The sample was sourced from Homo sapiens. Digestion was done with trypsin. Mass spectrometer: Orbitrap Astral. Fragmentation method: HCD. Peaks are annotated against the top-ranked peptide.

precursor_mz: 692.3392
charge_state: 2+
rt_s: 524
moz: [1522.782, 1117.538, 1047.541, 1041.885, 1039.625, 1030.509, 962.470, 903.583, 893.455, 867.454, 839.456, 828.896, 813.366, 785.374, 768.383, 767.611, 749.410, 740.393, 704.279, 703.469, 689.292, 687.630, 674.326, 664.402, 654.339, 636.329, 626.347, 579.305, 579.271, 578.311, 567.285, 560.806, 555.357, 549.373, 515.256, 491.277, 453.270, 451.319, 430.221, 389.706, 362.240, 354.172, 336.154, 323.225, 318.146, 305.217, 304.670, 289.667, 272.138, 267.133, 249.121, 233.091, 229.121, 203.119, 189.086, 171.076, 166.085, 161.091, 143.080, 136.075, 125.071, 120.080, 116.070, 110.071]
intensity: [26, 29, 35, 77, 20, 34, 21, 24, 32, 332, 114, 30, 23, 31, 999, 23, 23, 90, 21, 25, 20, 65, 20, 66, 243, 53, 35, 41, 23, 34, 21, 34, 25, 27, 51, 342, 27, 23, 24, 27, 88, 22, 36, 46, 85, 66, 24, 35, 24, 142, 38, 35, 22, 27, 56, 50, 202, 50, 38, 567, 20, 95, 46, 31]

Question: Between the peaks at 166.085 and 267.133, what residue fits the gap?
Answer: The residue mass of threonine (T) is 101.048, which matches the gap of 101.048.

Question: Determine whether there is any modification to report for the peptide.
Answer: Yep: a TMTpro tag on the N-terminus.

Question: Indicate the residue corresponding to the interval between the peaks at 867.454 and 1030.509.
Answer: Gap 163.055: tyrosine (Y), residue mass 163.063.

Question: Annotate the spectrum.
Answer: 768.383 (b4) | 136.075 (Imm-Y) | 491.277 (b2) | 867.454 (b5) | 654.339 (b3) | 166.085 (y1) | 267.133 (y2) | 839.456 (a5) | 120.080 (Imm-F) | 740.393 (a4) | 362.240 (b1) | 189.086 (ST internal) | 636.329 (b3-H2O) | 171.076 (ST-H2O internal) | 161.091 (ST-CO internal) | 249.121 (y2-H2O) | 336.154 (y3-H2O) | 626.347 (a3) | 1030.509 (b6) | 1117.538 (b7) | 354.172 (y3)

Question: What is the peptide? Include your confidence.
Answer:
  (tmtpro)-GEYNVYSTF - 99%

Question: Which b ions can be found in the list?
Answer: b1, b2, b3, b4, b5, b6 and b7.

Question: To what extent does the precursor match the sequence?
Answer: Theoretical m/z = 692.3412, thus error = -2.9 ppm.